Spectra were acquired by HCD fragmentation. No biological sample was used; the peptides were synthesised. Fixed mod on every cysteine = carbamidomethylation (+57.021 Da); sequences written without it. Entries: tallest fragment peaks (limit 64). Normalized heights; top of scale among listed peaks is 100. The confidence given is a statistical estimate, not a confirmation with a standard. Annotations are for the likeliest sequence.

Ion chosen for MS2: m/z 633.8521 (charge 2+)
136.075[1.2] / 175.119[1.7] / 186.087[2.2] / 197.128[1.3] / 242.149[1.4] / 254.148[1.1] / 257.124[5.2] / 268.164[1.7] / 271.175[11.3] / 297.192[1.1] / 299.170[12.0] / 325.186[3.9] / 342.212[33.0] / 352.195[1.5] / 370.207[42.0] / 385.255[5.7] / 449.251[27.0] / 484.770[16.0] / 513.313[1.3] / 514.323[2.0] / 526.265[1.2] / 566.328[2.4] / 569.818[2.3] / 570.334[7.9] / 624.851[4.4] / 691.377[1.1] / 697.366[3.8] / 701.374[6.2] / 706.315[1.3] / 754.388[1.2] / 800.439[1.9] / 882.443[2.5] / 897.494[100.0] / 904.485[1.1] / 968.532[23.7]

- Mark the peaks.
  175.119 is y1 +R; 385.255 is y3 +PL; 513.313 is y4 +Q; 570.334 is y5 +G; 701.374 is y6 +M; 800.439 is y7 +V; 897.494 is y8 +P; 449.251 is y8^2+; 968.532 is y9 +A; 484.770 is y9^2+; 569.818 is y11^2+ +GL; 186.087 is b3 +GAG; 299.170 is b4 +L; 370.207 is b5 +A; 566.328 is b7 +PV; 697.366 is b8 +M; 754.388 is b9 +G; 882.443 is b10 +Q; 271.175 is y2-NH3; 352.195 is b5-H2O; 342.212 is a5; 624.851 is prec-H2O^2+; 197.128 is internal PV; 242.149 is internal AGL; 268.164 is internal APV

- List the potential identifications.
  GAGLAPVMGQPLR
How sure: 0.99

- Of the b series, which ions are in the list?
  b3, b4, b5, b7, b8, b9 and b10.

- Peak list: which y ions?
  y1, y3, y4, y5, y6, y7, y8, y9 and y11.

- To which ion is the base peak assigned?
  The peak at m/z 897.494 is y8: the last 8 residues (PVMGQPLR), charge 1+.